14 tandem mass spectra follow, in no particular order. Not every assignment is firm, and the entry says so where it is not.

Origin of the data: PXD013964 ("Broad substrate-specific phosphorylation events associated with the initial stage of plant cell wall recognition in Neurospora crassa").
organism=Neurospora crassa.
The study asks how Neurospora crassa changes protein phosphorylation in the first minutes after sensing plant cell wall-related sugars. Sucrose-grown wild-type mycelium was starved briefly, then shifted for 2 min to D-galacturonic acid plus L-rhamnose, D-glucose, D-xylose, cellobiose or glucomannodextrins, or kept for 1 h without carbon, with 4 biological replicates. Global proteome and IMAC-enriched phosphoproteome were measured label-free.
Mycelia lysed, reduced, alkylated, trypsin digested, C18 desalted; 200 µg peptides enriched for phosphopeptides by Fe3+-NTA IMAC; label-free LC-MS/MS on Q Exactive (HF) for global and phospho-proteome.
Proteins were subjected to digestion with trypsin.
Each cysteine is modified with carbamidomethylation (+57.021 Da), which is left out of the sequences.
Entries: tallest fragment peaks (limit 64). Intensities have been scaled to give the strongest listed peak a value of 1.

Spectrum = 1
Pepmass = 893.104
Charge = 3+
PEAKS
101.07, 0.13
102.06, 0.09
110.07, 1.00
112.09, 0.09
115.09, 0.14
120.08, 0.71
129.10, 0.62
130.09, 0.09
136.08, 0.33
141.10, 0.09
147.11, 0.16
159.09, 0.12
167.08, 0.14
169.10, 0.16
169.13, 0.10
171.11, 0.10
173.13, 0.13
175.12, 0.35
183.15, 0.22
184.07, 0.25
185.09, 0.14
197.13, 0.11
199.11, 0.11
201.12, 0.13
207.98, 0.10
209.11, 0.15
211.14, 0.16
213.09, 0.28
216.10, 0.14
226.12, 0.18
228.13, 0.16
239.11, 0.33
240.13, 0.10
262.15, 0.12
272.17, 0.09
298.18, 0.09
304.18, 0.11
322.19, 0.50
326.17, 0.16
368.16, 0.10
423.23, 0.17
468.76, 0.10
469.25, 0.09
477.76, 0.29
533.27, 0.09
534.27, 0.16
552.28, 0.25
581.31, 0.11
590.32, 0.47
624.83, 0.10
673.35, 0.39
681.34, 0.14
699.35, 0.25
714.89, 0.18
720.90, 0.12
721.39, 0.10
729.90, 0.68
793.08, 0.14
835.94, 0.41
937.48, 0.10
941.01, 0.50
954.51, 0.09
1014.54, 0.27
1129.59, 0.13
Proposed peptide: IAHTEFPIPDIPS(ph)PQPPARPSSSR
Reliability: high
Calculated mass: 2676.3061 Da
Matched intensity: 72%
Protein: Protein phosphatase 4 core regulatory subunit R2 (NCU00900, Q7SCV4)
Residues whose order the peaks leave open: I1-H3, P7-S13, P14-Q15, P16-R19, P20-S22
Annotation:
* 101.07 = immonium Q
* 102.06 = immonium E
* 110.07 = immonium H
* 112.09 = immonium R-NH3
* 120.08 = immonium F
* 141.10 = internal-PA-CO
* 167.08 = internal-PS-H2O
* 169.10 = internal-PA
* 175.12 = y1
* 183.15 = internal-PI-CO
* 185.09 = internal-PS
* 211.14 = internal-PI
* 213.09 = internal-PD
* 226.12 = internal-PQ
* 239.11 = internal-HT
* 262.15 = y2
* 304.18 = b3-H2O
* 322.19 = b3
* 326.17 = internal-IPD
* 368.16 = internal-HTE
* 423.23 = b4
* 468.76 = y9-H2O 2+
* 469.25 = y9-NH3 2+
* 477.76 = y9 2+
* 533.27 = y5
* 534.27 = b5-H2O
* 552.28 = b5
* 581.31 = y11-H2O 2+
* 590.32 = y11 2+
* 624.83 = y12-H3PO4 2+
* 673.35 = y13-H3PO4 2+
* 681.34 = b6-H2O
* 699.35 = b6
* 729.90 = y14-H3PO4 2+
* 835.94 = y16-H3PO4 2+
* 937.48 = y9-NH3
* 941.01 = y18-H3PO4 2+
* 954.51 = y9
* 1014.54 = y19-H3PO4 2+
* 1129.59 = y21-H3PO4 2+

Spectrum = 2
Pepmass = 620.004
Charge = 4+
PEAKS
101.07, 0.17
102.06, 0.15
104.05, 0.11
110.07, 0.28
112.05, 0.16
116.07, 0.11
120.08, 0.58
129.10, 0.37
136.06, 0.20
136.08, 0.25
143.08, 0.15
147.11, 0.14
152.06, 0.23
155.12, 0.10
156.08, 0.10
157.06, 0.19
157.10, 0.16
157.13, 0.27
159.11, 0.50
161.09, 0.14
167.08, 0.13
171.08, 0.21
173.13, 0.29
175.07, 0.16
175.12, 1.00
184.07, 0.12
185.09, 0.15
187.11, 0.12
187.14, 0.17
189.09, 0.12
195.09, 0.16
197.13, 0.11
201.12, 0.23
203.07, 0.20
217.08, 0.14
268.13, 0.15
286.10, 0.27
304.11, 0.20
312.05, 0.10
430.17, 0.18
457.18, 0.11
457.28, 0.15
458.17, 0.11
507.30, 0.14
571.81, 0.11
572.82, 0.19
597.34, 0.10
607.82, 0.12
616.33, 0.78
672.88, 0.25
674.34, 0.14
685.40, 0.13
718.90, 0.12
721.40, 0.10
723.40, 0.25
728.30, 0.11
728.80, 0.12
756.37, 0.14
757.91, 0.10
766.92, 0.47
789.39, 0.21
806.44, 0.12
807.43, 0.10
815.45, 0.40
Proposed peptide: SDTVTS(ph)SEVSSDHEFDASGFHR
Reliability: very low
Also possible: SDTVTSS(ph)EVSSDHEFDASGFHR (very low); SDTVTSSEVS(ph)SDHEFDASGFHR (very low); SDTVTSSEVSS(ph)DHEFDASGFHR (very low)
Annotation (first sequence):
* 102.06 = immonium E
* 110.07 = immonium H
* 120.08 = immonium F
* 175.07 = a2
* 175.12 = y1
* 203.07 = b2
* 286.10 = b3-H2O
* 304.11 = b3
* 674.34 = y6

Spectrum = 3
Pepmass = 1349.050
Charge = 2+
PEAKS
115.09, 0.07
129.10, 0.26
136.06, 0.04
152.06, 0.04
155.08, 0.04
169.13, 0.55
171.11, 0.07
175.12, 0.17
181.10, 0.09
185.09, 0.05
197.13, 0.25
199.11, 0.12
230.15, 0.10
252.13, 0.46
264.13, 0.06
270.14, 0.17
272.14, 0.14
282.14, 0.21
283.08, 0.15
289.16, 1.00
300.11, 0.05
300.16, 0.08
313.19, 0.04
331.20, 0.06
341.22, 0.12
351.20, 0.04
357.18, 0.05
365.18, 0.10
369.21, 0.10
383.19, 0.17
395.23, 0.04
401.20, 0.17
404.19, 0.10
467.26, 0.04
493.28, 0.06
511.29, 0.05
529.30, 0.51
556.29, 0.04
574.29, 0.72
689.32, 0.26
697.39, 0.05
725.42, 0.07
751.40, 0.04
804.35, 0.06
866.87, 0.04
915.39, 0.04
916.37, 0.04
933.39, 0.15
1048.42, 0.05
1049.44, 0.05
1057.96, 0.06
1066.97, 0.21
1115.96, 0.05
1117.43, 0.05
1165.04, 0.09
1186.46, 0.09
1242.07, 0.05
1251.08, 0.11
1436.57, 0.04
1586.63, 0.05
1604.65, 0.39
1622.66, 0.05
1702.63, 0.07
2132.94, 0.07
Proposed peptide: ATPVPTTT(ph)KPASYSS(ph)DEDDGIDNR
Reliability: very low
Also possible: ATPVPTTT(ph)KPASYS(ph)SDEDDGIDNR (very low); ATPVPTTT(ph)KPAS(ph)YSSDEDDGIDNR (very low); ATPVPTTTKPAS(ph)YSS(ph)DEDDGIDNR (very low)
Annotation (first sequence):
* 155.08 = b2-H2O
* 169.13 = internal-PV-CO
* 171.11 = internal-GI
* 175.12 = y1
* 181.10 = internal-TP-H2O
* 197.13 = internal-PV
* 199.11 = internal-TP
* 252.13 = b3-H2O
* 270.14 = b3
* 272.14 = y2-NH3
* 282.14 = internal-PTT-H2O
* 289.16 = y2
* 300.16 = internal-PTT
* 341.22 = a4
* 351.20 = b4-H2O
* 369.21 = b4
* 395.23 = internal-TPVP
* 404.19 = y3
* 556.29 = y5-H2O
* 574.29 = y5
* 689.32 = y6
* 751.40 = b8-H3PO4
* 804.35 = y7
* 915.39 = y8-H2O
* 916.37 = y8-NH3
* 933.39 = y8
* 1048.42 = y9
* 1115.96 = y20-H3PO4 2+
* 1622.66 = y15-H3PO4
* 1702.63 = y15-H2O

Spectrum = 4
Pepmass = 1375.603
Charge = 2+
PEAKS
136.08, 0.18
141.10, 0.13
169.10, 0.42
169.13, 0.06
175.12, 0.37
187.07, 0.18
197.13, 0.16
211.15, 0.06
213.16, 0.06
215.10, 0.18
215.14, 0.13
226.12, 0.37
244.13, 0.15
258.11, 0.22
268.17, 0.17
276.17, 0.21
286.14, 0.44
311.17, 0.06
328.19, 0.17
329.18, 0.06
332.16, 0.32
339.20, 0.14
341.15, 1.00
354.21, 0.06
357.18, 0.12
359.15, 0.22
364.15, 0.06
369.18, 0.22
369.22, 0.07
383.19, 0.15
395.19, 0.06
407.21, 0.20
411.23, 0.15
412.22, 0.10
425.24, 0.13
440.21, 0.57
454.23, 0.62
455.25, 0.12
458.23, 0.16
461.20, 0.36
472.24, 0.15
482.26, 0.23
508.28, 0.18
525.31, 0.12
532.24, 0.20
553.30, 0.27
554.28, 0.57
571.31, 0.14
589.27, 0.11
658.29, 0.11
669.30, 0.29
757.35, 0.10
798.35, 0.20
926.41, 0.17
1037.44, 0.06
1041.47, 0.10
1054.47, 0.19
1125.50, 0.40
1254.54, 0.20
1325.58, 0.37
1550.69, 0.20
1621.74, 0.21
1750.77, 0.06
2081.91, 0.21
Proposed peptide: VDAATLPAYEAGS(ph)VAEAQQEDFMTR
Reliability: very high
Calculated mass: 2749.1942 Da
Matched intensity: 69%
Protein: Amino acid permease NAAP1 (pmg, Q1K4N1)
Residues whose order the peaks leave open: V1-D2, P7-V14
Annotation:
* 136.08 = immonium Y
* 141.10 = internal-PA-CO
* 169.10 = internal-PA
* 175.12 = y1
* 187.07 = internal-DA
* 197.13 = internal-TL-H2O
* 211.15 = internal-LP
* 215.10 = b2
* 215.14 = internal-TL
* 226.12 = internal-AAT-H2O
* 244.13 = internal-AAT
* 258.11 = internal-QE
* 276.17 = y2
* 286.14 = b3
* 329.18 = a4
* 332.16 = internal-PAY
* 357.18 = b4
* 359.15 = internal-DAAT
* 364.15 = internal-AYE
* 407.21 = y3
* 440.21 = b5-H2O
* 458.23 = b5
* 461.20 = internal-PAYE
* 532.24 = internal-PAYEA
* 553.30 = b6-H2O
* 554.28 = y4
* 571.31 = b6
* 589.27 = internal-PAYEAG
* 669.30 = y5
* 798.35 = y6
* 926.41 = y7
* 1037.44 = y8-NH3
* 1041.47 = y19-H3PO4 2+
* 1054.47 = y8
* 1125.50 = y9
* 1254.54 = y10
* 1325.58 = y11
* 1550.69 = y14-H3PO4
* 1621.74 = y15-H3PO4
* 1750.77 = y16-H3PO4
* 2081.91 = b20

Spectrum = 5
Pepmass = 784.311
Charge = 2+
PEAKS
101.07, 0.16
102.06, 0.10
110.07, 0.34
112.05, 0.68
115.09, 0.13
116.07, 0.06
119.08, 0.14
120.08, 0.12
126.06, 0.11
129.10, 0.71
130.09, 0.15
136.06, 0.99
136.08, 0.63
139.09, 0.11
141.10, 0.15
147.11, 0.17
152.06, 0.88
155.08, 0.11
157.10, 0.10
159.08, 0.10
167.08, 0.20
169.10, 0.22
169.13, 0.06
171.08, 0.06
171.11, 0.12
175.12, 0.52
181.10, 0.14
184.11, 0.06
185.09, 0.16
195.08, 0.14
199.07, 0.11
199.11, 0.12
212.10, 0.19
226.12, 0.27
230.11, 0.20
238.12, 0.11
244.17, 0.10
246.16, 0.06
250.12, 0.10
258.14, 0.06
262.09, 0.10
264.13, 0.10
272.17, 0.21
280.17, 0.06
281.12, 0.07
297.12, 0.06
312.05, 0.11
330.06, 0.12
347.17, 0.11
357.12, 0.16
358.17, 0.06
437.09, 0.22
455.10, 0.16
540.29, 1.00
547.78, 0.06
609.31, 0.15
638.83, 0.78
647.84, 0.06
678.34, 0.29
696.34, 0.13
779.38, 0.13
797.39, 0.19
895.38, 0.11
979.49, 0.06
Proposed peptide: AGTYS(ph)LTSS(ph)PPNGR
Reliability: high
Calculated mass: 1566.6117 Da
Matched intensity: 24%
Protein: Ser/arg-related nuclear matrix protein (NCU03758, Q1K7B6)
Residues whose order the peaks leave open: A1-T3, Y4-L6, T7-S9, P10-G13
Annotation:
* 101.07 = a2
* 136.08 = immonium Y
* 175.12 = y1
* 212.10 = b3-H2O
* 230.11 = b3
* 540.29 = y5
* 609.31 = y6-H3PO4
* 696.34 = y7-H3PO4
* 797.39 = y8-H3PO4
* 895.38 = y8

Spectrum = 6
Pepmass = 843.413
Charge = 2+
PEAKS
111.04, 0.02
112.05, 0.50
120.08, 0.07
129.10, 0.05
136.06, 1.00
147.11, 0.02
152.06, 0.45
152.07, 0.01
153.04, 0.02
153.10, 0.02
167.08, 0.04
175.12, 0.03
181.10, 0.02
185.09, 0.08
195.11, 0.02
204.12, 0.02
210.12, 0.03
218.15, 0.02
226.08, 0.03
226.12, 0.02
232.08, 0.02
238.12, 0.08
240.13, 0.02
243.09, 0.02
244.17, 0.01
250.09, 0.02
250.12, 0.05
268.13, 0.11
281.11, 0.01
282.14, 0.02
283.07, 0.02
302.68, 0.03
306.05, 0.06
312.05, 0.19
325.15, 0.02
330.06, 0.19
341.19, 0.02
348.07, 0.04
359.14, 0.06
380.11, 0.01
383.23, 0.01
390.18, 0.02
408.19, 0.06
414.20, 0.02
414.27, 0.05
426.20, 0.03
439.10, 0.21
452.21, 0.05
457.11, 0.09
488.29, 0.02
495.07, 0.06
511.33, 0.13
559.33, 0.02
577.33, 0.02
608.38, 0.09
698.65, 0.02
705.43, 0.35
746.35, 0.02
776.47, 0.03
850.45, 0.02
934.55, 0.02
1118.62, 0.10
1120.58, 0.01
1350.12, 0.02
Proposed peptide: TT(ph)PSTPSSAAPPPPVAK
Reliability: moderate
Also possible: T(ph)TPSTPSSAAPPPPVAK (very low); TTPST(ph)PSSAAPPPPVAK (very low)
Protein: VPS9 domain-containing protein (NCU06435, U9W2R8)
Annotation (first sequence):
* 129.10 = y1-H2O
* 147.11 = y1
* 185.09 = b2-H3PO4
* 218.15 = y2
* 282.14 = b3-H3PO4
* 283.07 = b2
* 414.27 = y4
* 511.33 = y5
* 608.38 = y6
* 705.43 = y7
* 776.47 = y8
* 934.55 = y10
* 1118.62 = y12

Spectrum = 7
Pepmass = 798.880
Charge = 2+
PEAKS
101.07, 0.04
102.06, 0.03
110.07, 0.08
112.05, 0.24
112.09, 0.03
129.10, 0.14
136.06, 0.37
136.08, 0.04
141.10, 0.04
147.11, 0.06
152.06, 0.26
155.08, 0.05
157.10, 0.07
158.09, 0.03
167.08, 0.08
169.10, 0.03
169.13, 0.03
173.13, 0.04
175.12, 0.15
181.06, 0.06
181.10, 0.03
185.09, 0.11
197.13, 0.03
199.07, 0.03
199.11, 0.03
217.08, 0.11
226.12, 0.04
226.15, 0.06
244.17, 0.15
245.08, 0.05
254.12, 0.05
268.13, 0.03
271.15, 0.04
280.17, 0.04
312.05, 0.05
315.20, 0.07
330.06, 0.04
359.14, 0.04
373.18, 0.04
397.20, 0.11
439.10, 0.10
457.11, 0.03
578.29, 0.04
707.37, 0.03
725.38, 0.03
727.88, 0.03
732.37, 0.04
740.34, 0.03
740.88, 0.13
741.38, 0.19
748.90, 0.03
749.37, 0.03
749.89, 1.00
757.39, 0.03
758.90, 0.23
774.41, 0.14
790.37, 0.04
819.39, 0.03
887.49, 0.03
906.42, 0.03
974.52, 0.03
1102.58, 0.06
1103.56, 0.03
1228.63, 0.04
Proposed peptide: NRGS(ph)GASLPVGGTSTR
Reliability: high
Calculated mass: 1595.7417 Da
Matched intensity: 33%
Protein: Nitrogen catabolic enzyme regulatory protein (nit-2, P19212)
Residues whose order the peaks leave open: N1-R2, G3-S4, G5-A6, P9-V10, G11-T15
Annotation:
* 112.09 = immonium R-NH3
* 158.09 = y1-NH3
* 175.12 = y1
* 254.12 = b2-NH3
* 271.15 = b2
* 397.20 = b4-H3PO4
* 578.29 = y6
* 749.89 = precursor-H3PO4 2+
* 757.39 = y8-NH3
* 774.41 = y8
* 790.37 = precursor-NH3 2+
* 887.49 = y9
* 974.52 = y10
* 1102.58 = y12
* 1228.63 = y14-H3PO4

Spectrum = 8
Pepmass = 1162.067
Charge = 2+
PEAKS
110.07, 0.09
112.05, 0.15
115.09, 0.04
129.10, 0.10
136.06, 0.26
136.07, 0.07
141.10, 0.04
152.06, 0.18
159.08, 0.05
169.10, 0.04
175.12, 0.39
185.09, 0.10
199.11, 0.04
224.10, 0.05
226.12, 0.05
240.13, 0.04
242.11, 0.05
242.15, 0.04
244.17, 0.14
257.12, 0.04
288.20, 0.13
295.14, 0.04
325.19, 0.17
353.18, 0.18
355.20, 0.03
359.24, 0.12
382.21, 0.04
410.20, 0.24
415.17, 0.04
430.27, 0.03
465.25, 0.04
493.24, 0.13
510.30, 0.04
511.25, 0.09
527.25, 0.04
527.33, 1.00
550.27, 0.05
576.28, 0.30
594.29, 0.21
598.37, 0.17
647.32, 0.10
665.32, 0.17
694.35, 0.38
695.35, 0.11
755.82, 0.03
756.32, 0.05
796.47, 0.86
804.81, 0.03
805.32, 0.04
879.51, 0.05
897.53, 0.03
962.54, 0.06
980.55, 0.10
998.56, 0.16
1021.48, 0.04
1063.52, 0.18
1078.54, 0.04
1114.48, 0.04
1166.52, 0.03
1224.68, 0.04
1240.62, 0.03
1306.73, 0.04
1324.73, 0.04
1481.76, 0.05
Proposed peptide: QAGLGTTASNTSGVTT(ph)PTAPAAIR
Reliability: very low
Also possible: QAGLGTTASNTS(ph)GVTTPTAPAAIR (very low); QAGLGTTASNT(ph)SGVTTPTAPAAIR (very low); QAGLGTTASNTSGVT(ph)TPTAPAAIR (very low)
Protein: Serine/threonine protein kinase (stk-46, V5IPB8)
Annotation (first sequence):
* 141.10 = internal-AP-CO
* 159.08 = internal-GT
* 169.10 = internal-AP
* 175.12 = y1
* 199.11 = internal-PT
* 240.13 = internal-APA
* 242.15 = internal-AGL
* 257.12 = b3
* 288.20 = y2
* 353.18 = b4-NH3
* 359.24 = y3
* 410.20 = b5-NH3
* 510.30 = y5-NH3
* 511.25 = b6-NH3
* 527.33 = y5
* 598.37 = y6
* 796.47 = y8
* 879.51 = y9-H3PO4
* 980.55 = y10-H3PO4
* 1078.54 = y10
* 1324.73 = y14-H3PO4

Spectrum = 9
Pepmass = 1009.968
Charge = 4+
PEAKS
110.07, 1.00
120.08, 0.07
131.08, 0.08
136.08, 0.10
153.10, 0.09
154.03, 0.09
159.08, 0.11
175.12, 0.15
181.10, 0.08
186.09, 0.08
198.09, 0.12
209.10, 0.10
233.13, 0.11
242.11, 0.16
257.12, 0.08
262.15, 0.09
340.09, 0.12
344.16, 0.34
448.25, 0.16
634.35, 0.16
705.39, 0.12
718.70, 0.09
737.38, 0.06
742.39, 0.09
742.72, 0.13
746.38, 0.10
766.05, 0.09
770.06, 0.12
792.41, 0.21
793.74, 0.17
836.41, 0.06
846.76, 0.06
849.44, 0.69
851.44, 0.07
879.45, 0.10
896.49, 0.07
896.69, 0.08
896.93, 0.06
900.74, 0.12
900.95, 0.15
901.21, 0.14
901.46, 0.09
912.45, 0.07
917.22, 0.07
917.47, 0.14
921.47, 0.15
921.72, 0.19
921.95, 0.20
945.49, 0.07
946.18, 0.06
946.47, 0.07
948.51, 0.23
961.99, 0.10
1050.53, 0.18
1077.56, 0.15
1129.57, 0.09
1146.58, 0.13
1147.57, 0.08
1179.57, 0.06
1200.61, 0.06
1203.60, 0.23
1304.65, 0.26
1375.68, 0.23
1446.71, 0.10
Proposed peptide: SAT(ph)PYGQNHAGSAIPRPVLETQHAATGS(ph)EVGSASVSVSR
Reliability: moderate
Also possible: S(ph)ATPYGQNHAGSAIPRPVLETQHAATGS(ph)EVGSASVSVSR (very low)
Annotation (first sequence):
* 110.07 = immonium H
* 131.08 = a2
* 136.08 = immonium Y
* 159.08 = b2
* 175.12 = y1
* 186.09 = internal-GQ
* 209.10 = internal-HA
* 242.11 = b3-H3PO4
* 262.15 = y2
* 340.09 = b3
* 448.25 = y4
* 634.35 = y6
* 705.39 = y7
* 792.41 = y8
* 849.44 = y9
* 948.51 = y10
* 1077.56 = y11
* 1129.57 = b22-H3PO4 2+
* 1146.58 = y12-H3PO4
* 1203.60 = y13-H3PO4
* 1304.65 = y14-H3PO4
* 1375.68 = y15-H3PO4
* 1446.71 = y16-H3PO4

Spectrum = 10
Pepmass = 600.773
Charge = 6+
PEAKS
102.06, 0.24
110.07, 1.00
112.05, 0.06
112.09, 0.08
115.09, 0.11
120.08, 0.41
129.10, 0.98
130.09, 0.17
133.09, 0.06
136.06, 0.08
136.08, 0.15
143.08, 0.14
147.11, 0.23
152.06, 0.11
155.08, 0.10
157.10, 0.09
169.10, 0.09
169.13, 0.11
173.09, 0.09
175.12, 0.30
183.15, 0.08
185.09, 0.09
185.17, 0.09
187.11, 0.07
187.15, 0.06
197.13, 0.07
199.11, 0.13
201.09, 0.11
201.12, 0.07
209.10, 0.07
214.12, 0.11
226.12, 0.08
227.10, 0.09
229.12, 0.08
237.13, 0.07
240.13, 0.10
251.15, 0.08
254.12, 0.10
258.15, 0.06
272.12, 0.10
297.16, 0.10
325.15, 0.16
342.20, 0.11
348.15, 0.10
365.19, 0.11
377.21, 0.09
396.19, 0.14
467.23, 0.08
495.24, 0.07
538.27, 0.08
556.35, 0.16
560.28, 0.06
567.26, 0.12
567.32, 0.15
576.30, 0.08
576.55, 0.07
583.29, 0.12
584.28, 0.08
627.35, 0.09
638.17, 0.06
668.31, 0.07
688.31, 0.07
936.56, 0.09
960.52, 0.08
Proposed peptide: EAAAAAAAEKGEEDEAPES(ph)EDVHFEPVIHLTEK
Reliability: low
Annotation:
* 102.06 = a1
* 110.07 = immonium H
* 120.08 = immonium F
* 129.10 = y1-H2O
* 130.09 = y1-NH3
* 147.11 = y1
* 173.09 = a2
* 201.09 = b2
* 214.12 = internal-AAA
* 237.13 = y4-NH3 2+
* 254.12 = b3-H2O
* 258.15 = y2-H2O
* 272.12 = b3
* 325.15 = b4-H2O
* 377.21 = y3
* 396.19 = b5-H2O
* 467.23 = b6-H2O
* 538.27 = b7-H2O
* 627.35 = y5
* 638.17 = internal-PES(ph)ED
* 936.56 = y8

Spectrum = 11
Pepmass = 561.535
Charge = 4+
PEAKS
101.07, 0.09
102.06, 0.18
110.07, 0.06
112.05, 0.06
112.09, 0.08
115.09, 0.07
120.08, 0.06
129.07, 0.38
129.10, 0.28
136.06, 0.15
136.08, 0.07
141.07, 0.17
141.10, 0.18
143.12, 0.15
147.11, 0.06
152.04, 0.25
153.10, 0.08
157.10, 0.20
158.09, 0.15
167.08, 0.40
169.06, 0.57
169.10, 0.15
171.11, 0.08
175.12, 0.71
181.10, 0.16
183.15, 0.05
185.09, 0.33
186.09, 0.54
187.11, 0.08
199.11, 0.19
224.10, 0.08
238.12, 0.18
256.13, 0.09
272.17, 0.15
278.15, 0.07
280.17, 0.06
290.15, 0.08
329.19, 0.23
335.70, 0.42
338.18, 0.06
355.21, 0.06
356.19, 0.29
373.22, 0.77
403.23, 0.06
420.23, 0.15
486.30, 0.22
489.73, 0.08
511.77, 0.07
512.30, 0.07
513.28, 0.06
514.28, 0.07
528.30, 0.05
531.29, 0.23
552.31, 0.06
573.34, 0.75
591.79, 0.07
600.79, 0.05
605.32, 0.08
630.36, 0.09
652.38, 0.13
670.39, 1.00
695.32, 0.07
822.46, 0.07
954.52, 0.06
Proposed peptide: GQPPRS(ph)PTKTPSASTPSLPTR
Reliability: low
Also possible: GQPPRSPTKT(ph)PSASTPSLPTR (very low); GQPPRSPTKTPSAST(ph)PSLPTR (very low)
Annotation (first sequence):
* 101.07 = immonium Q
* 112.09 = immonium R-NH3
* 157.10 = internal-PS-CO
* 158.09 = a2
* 167.08 = internal-PS-H2O
* 169.06 = b2-NH3
* 171.11 = internal-PT-CO
* 175.12 = y1
* 181.10 = internal-PT-H2O
* 185.09 = internal-PS
* 186.09 = b2
* 187.11 = y3 2+
* 199.11 = internal-PT
* 238.12 = internal-PSA-H2O
* 256.13 = internal-PSA
* 335.70 = y6 2+
* 355.21 = y3-H2O
* 356.19 = y3-NH3
* 373.22 = y3
* 486.30 = y4
* 514.28 = y15 3+
* 573.34 = y5
* 605.32 = b6-H3PO4
* 652.38 = y6-H2O
* 670.39 = y6

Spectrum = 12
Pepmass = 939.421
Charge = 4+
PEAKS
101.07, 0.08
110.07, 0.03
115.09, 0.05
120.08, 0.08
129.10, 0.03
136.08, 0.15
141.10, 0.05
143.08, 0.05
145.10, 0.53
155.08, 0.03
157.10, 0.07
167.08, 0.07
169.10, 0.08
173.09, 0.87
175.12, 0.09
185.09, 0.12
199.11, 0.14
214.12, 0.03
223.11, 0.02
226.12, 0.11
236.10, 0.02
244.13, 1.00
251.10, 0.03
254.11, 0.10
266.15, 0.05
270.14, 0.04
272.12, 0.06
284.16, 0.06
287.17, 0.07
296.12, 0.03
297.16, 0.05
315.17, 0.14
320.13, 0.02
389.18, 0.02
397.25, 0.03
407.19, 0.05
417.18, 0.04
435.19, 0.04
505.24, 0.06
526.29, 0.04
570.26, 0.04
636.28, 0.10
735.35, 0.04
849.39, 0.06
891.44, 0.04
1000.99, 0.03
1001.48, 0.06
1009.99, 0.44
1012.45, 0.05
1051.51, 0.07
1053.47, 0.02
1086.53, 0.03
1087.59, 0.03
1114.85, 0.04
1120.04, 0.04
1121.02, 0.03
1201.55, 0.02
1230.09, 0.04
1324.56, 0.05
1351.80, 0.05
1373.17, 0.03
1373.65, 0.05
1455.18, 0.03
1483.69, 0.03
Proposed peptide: TAAAPSSYYSAQGYHT(ph)PPRGQPSSSLYNVMSNER
Reliability: high
Calculated mass: 3753.6519 Da
Matched intensity: 82%
Protein: Cell pattern formation-associated protein asm-1 (Asm-1, Q1K6U0)
Residues whose order the peaks leave open: T1-A2, P5-T16, P17-Q21, P22-L26, S31-E33
Annotation:
* 101.07 = immonium Q
* 110.07 = immonium H
* 115.09 = internal-AA-CO
* 136.08 = immonium Y
* 141.10 = internal-AP-CO
* 143.08 = internal-AA
* 145.10 = a2
* 155.08 = b2-H2O
* 157.10 = internal-PS-CO
* 167.08 = internal-PS-H2O
* 169.10 = internal-AP
* 173.09 = b2
* 175.12 = y1
* 185.09 = internal-PS
* 214.12 = internal-NV
* 223.11 = internal-SY-CO
* 226.12 = b3-H2O
* 244.13 = b3
* 251.10 = internal-SY
* 254.11 = internal-PSS-H2O
* 272.12 = internal-PSS
* 287.17 = a4
* 297.16 = b4-H2O
* 315.17 = b4
* 435.19 = internal-PSSY
* 505.24 = y4
* 636.28 = y5
* 735.35 = y6
* 849.39 = y7
* 1000.99 = y18-H2O 2+
* 1001.48 = y18-NH3 2+
* 1009.99 = y18 2+
* 1012.45 = y8
* 1051.51 = y19-H3PO4 2+
* 1120.04 = y20-H3PO4 2+
* 1230.09 = y22-H3PO4 2+
* 1483.69 = y13

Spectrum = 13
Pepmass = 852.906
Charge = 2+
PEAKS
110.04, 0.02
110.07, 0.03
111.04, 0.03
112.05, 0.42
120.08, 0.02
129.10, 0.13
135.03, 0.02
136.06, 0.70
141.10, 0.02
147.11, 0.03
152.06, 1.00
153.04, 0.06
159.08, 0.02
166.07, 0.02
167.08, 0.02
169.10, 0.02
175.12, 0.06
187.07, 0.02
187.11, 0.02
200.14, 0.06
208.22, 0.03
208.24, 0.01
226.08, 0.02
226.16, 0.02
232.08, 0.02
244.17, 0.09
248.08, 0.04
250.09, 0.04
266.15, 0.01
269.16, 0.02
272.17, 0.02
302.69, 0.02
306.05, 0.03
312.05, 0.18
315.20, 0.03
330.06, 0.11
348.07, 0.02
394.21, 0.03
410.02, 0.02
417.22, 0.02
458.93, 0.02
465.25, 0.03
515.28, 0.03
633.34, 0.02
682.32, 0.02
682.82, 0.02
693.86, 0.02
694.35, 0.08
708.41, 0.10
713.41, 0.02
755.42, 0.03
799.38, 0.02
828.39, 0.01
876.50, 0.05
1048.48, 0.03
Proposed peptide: AKSVS(ph)EM(ox)PAPPAQAPK
Reliability: low
Also possible: AKS(ph)VSEM(ox)PAPPAQAPK (low)
Protein: Uncharacterized protein (NCU02526, Q7SHT7)
Annotation (first sequence):
* 129.10 = y1-H2O
* 147.11 = y1
* 200.14 = b2
* 226.16 = y2-H2O
* 244.17 = y2
* 269.16 = b3-H2O
* 315.20 = y3
* 708.41 = y7
* 828.39 = b8-H3PO4
* 876.50 = y9

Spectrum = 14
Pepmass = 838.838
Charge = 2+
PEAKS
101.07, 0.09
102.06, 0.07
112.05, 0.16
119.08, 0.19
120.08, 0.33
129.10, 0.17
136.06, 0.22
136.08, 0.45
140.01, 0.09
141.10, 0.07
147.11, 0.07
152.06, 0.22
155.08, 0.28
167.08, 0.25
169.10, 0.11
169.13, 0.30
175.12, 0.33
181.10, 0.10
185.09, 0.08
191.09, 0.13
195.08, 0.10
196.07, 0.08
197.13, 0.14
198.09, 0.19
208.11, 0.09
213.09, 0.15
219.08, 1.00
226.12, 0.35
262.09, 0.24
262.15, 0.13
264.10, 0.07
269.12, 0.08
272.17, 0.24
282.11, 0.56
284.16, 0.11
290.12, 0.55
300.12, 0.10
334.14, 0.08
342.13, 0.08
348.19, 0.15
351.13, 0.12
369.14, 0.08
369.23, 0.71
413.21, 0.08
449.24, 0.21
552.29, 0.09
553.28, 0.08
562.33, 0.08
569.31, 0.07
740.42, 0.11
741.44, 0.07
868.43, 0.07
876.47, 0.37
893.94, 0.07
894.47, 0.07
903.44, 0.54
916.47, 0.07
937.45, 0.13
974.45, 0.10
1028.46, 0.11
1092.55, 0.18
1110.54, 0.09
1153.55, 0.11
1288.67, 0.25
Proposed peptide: GSS(ph)PDSYPDELTGSGK
Reliability: moderate
Also possible: GS(ph)SPDSYPDELTGSGK (very low)
Protein: C2H2 type zinc finger domain-containing protein (NCU02853, Q7SDQ3)
Annotation (first sequence):
* 102.06 = immonium E
* 129.10 = y1-H2O
* 136.08 = immonium Y
* 147.11 = y1
* 348.19 = y4
* 449.24 = y5
* 562.33 = y6
* 903.44 = y9
* 1153.55 = y11